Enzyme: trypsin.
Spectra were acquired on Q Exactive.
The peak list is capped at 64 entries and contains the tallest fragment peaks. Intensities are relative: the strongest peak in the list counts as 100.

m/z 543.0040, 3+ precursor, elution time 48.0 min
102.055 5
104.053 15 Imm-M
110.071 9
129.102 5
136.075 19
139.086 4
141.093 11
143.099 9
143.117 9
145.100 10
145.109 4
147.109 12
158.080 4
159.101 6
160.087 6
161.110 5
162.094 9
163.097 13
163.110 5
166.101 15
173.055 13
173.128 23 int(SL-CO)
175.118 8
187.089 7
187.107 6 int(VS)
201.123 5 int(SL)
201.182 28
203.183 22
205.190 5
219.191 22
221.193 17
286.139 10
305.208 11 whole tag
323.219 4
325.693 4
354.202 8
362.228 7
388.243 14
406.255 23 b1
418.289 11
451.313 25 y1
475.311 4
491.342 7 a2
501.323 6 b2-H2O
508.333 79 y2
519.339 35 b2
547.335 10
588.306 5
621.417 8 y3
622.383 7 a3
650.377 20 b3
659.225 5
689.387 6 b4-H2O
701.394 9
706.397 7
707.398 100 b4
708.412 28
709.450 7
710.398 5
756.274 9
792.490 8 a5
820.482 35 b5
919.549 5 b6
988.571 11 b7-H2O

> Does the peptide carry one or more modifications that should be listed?
Yes. Modification(s): an iTRAQ 8-plex tag on the N-terminus and an iTRAQ 8-plex tag on K10.

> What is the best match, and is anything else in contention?
(itraq8)-TLMGIVSLGK(itraq8)
Assignment confidence: confident, 99%

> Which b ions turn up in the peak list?
b1, b2, b3, b4, b5 and b6.